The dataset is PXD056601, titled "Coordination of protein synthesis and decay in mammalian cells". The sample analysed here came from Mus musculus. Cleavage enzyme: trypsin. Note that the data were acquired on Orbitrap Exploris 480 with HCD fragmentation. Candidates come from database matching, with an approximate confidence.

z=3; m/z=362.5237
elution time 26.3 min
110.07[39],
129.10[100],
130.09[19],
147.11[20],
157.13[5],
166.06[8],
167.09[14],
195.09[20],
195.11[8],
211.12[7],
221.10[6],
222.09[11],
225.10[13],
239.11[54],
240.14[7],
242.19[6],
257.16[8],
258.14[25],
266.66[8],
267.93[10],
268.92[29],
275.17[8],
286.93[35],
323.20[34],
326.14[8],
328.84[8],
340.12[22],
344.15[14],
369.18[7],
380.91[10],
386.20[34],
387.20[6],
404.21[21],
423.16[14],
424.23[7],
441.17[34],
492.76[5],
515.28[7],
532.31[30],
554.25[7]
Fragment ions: y1 = 147.11 | y2 = 275.17 | y3 = 404.21 | y4 = 532.31 | y4^2+ = 266.66 | y5^2+ = 323.20 | y7^2+ = 424.23 | y8^2+ = 492.76 | y8^3+ = 328.84 | b2 = 239.11 | b3 = 326.14 | b4 = 441.17 | b5 = 554.25 | y1-H2O = 129.10 | y1-NH3 = 130.09 | y2-H2O = 257.16 | y2-NH3 = 258.14 | y3-H2O = 386.20 | y4-NH3 = 515.28 | b2-H2O = 221.10 | b4-H2O = 423.16 | a2 = 211.12 | int. HS = 225.10 | int. LK = 242.19 | int. HSD = 340.12 | imm(H) = 110.07
Best match: THSDLKEQK (prob. 0.99)
Formula: C45H76N14O17
Share of listed intensity explained: 75%
Bond coverage: 8 of 8
Source protein: pre-rRNA 2'-O-ribose RNA methyltransferase FTSJ3 (Ftsj3, Q9DBE9)
Protein positions: 480-488
Measured neutral mass: 1084.549 Da